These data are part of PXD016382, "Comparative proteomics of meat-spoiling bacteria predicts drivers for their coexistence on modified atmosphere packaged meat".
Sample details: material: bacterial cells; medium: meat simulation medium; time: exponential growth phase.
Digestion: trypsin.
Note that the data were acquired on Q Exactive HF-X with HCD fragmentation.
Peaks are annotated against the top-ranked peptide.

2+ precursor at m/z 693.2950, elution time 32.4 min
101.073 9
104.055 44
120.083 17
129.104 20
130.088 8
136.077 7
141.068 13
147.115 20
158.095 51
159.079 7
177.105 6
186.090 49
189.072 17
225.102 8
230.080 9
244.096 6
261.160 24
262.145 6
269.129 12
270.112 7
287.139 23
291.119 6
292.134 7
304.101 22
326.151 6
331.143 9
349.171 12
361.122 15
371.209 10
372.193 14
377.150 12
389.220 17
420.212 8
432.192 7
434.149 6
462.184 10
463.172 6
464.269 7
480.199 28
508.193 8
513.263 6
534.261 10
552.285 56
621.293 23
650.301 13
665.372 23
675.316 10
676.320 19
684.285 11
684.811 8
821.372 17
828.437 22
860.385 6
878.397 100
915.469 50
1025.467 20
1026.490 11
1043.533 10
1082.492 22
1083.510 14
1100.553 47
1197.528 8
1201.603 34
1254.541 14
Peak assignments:
- 104.055: Imm-M
- 120.083: Imm-F
- 129.104: y1-H2O
- 130.088: y1-NH3
- 147.115: y1
- 189.072: b2
- 230.080: internal GDG
- 262.145: y2
- 304.101: b3
- 361.122: b4
- 377.150: internal GDGF
- 420.212: y4
- 480.199: a5
- 508.193: b5
- 534.261: y5
- 621.293: y6
- 684.285: p-H2O^2
- 821.372: y8
- 860.385: y9-H2O
- 878.397: y9
- 1025.467: y10
- 1082.492: y11
- 1197.528: y12
- 1254.541: y13
Best candidate: MGDGFGEASNASDK
Confidence in the match: very high, 99%
Modified residues: none
Formula: C55H84N16O24S
Precursor error: +13.7 ppm
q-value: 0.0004
Protein: DUF3533 domain-containing protein (CNY62_10270, A0A291C051)
Location: 177-190
Taxon: Brochothrix thermosphacta
Residues whose order the peaks leave open: E7-A8, A11-S12